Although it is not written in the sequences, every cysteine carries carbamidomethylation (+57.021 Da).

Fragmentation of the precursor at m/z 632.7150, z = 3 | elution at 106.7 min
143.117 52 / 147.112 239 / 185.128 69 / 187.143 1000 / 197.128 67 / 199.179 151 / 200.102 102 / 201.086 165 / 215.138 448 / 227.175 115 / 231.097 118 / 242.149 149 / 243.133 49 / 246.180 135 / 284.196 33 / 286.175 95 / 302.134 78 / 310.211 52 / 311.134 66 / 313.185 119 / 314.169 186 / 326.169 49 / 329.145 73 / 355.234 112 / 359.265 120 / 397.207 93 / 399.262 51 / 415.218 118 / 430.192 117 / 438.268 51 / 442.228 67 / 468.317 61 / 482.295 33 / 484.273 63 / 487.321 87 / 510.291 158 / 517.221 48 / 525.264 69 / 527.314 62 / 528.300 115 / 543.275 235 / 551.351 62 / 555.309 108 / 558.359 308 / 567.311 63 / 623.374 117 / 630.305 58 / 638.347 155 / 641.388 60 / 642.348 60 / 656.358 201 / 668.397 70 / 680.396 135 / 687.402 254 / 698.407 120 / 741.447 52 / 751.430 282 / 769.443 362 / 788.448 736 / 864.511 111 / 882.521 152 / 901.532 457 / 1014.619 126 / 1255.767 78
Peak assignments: 147.112 is y1, 246.180 is y2, 359.265 is y3, 487.321 is y4, 558.359 is y5, 687.402 is y6, 788.448 is y7, 901.532 is y8, 1014.619 is y9, 1255.767 is y12, 215.138 is b2, 286.175 is b3, 415.218 is b4, 528.300 is b5, 641.388 is b6, 698.407 is b7, 769.443 is b8, 882.521 is b9, 197.128 is b2-H2O, 397.207 is b4-H2O, 510.291 is b5-H2O, 623.374 is b6-H2O, 680.396 is b7-H2O, 751.430 is b8-H2O, 864.511 is b9-H2O, 187.143 is a2, 741.447 is a8, 185.128 is internal LA, 199.179 is internal LL-CO, 200.102 is internal AQ, 201.086 is internal AE, 227.175 is internal LL, 231.097 is internal TE, 242.149 is internal QL, 243.133 is internal EL, 284.196 is internal LLG, 302.134 is internal TEA, 311.134 is internal EAQ-H2O, 313.185 is internal AQL, 314.169 is internal LAE, 329.145 is internal EAQ, 355.234 is internal LLGA, 430.192 is internal TEAQ, 442.228 is internal EAQL
Leading candidate: TLAELLGALLLTEAQLVK [90%]
Elemental formula: C87H154N20O26 | Matched intensity: 83% | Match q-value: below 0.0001 | Precursor neutral mass: 1895.123 Da | Order taken from the database: T1-L2

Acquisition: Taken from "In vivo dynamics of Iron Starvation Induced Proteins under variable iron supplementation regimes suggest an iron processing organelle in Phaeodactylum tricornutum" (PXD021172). Organism of origin: Phaeodactylum tricornutum. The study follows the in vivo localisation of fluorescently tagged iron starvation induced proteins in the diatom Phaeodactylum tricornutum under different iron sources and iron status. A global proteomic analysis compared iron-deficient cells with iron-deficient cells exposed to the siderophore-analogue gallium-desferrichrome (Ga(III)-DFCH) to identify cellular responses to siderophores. Experimental condition: material: cells. Digested with trypsin. The mass spectrometer used for acquisition was Q Exactive Plus.